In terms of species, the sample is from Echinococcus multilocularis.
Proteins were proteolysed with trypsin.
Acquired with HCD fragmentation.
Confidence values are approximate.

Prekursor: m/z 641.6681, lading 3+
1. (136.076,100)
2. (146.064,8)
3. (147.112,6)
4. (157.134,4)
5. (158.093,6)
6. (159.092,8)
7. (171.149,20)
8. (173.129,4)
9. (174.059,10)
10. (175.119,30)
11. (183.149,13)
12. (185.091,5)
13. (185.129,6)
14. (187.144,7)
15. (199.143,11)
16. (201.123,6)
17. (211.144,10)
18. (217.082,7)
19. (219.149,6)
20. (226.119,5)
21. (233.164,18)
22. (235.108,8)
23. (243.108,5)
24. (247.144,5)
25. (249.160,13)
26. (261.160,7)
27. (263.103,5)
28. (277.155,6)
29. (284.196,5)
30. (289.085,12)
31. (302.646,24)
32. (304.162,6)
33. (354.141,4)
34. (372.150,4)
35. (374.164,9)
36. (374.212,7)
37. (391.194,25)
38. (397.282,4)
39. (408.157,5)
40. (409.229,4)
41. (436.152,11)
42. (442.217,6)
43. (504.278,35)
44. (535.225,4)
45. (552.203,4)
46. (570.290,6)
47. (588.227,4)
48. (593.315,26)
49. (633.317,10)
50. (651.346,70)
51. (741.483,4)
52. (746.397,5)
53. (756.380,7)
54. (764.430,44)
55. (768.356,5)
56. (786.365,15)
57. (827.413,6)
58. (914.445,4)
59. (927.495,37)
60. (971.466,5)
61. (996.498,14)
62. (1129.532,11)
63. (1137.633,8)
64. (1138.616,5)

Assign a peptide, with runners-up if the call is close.
VVENQTDPLYLFLSER (0.99)

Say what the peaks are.
136.076 is imm(Y); 158.093 is y1-NH3; 171.149 is a2; 173.129 is int LS-CO; 175.119 is y1; 183.149 is int PL-CO; 199.143 is b2; 201.123 is int LS; 211.144 is int PL; 217.082 is int TD; 233.164 is int LF-CO; 243.108 is int NQ; 249.160 is int LY-CO; 261.160 is int LF; 277.155 is int LY; 304.162 is y2; 354.141 is int ENQ-H2O; 372.150 is int ENQ; 374.164 is y3-NH3; 391.194 is y3; 504.278 is y4; 570.290 is b5; 651.346 is y5; 764.430 is y6; 768.356 is b7-H2O; 786.365 is b7; 927.495 is y7; 996.498 is b9; 1137.633 is y9

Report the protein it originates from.
Spectrin beta chain (EmuJ_000849000, A0A068YF82), residues 1120 to 1135.

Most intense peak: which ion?
m/z 136.076 is assigned as imm(Y), that is, the immonium ion of tyrosine.